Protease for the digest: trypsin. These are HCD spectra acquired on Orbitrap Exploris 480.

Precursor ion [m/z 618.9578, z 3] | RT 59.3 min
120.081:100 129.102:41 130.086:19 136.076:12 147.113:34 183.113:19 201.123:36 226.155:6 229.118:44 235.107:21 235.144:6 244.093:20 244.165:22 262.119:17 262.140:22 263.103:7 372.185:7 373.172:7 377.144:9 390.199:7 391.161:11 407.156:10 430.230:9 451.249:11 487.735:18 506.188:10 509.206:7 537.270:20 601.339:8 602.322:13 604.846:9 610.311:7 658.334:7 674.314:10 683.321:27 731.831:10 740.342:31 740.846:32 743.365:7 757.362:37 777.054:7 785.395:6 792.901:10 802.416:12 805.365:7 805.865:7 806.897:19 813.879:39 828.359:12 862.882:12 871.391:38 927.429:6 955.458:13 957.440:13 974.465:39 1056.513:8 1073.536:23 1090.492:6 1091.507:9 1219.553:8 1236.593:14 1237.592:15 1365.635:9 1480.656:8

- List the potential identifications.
  IDFNEYVGDRGAQQDK [99%]

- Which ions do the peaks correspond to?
  m/z 120.08: F immonium
m/z 129.10: y1-H2O+
m/z 130.09: y1-NH3+
m/z 136.08: Y immonium
m/z 147.11: y1+
m/z 201.12: a2+
m/z 229.12: b2+
m/z 235.11: int DF-CO
m/z 244.09: int NE
m/z 262.12: int FN
m/z 262.14: y2+
m/z 263.10: int DF
m/z 372.19: y3-H2O+
m/z 373.17: y3-NH3+
m/z 377.14: int DFN
m/z 390.20: y3+
m/z 391.16: int FNE
m/z 407.16: int NEY
m/z 487.74: y9++
m/z 506.19: int DFNE
m/z 537.27: y10++
m/z 674.31: y12-H2O++
m/z 683.32: y12++
m/z 731.83: y13-NH3++
m/z 740.34: y13++
m/z 740.85: y13++ isotope
m/z 785.40: y7-NH3+
m/z 802.42: y7+
m/z 805.37: y14-NH3++
m/z 805.87: y14-NH3++ isotope
m/z 813.88: y14++
m/z 862.88: y15-NH3++
m/z 871.39: y15++
m/z 957.44: y9-NH3+
m/z 974.47: y9+
m/z 1056.51: y10-NH3+
m/z 1073.54: y10+
m/z 1236.59: y11+
m/z 1237.59: y11+ isotope
m/z 1365.64: y12+

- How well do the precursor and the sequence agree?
  Calc. m/z 618.9587, error -1.5 ppm.

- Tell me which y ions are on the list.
  y1, y2, y3, y7, y9, y10, y11, y12, y13, y14 and y15.

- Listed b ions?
  b2.